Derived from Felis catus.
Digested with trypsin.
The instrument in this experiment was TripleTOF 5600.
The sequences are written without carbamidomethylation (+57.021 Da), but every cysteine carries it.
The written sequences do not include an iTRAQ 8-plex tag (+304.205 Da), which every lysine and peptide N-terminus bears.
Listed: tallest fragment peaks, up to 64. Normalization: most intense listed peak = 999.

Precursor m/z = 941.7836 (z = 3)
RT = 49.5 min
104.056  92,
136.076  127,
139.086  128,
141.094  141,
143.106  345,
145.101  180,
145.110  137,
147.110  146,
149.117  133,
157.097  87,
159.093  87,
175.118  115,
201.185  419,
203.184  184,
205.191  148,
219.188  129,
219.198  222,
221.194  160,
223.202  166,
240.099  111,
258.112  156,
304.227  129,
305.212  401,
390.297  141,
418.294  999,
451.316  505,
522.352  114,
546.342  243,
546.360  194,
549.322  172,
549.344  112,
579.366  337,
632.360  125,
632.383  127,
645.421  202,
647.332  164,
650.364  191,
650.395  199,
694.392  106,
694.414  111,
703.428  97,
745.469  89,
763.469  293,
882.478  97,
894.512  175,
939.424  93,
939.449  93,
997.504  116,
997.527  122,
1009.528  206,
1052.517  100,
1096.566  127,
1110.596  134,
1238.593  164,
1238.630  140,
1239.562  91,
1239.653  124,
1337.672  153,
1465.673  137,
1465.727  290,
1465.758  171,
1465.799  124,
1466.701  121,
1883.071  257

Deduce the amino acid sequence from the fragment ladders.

Since the precursor at m/z 941.7836 has charge 3+, its neutral mass is 2822.329 Da.

The y-ion series, read from the C-terminus, with a start of 19.018 (water plus a proton):
y1 451.316: +432.298 = K(+304.21)
y2 522.352: +71.036 = A
y3 579.366: +57.014 = G
y? 882.478: +303.112 = a gap, left open
y? 997.504: +115.026 = D
y? 1110.596: +113.092 = L/I
y? 1239.653: +129.057 = E
How far from the last y ion to MH+? 1583.68 = a gap, left open

We read the b series from the N-terminus, starting from a proton (1.007):
b1 418.294: +417.287 = L/I with the terminal +304.21
b2 549.344: +131.050 = M
b3 650.395: +101.051 = T
b4 763.469: +113.074 = L/I
b5 894.512: +131.043 = M
b6 1009.528: +115.016 = D
b7 1096.566: +87.038 = S

Given the precursor mass, the b ion at 1096.566 and the y ion at 1239.653 break bonds that are 488.12 apart: a gap, left open

Partial sequence: LMTLMDS<gap 488.12>ELD<gap 303.112>GAK. Read L as L or I.

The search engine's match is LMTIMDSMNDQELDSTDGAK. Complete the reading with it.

488.12: MNDQ, 488.169 by calculation
303.112: STD, 303.107 by calculation
Peptide mass: 2822.360 Da (calculated).

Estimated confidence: 90%
Peak labels: 418.294 -> b1; 451.316 -> y1; 305.212 -> whole tag; 579.366 -> y3; 763.469 -> b4; 1009.528 -> b6; 650.395 -> b3; 894.512 -> b5; 390.297 -> a1; 1465.673 -> y11-NH3; 1110.596 -> y8; 632.383 -> b3-H2O; 1096.566 -> b7; 1239.653 -> y9; 997.504 -> y7; 522.352 -> y2; 549.344 -> b2; 694.414 -> y4; 882.478 -> y6; 104.056 -> immonium M; 745.469 -> b4-H2O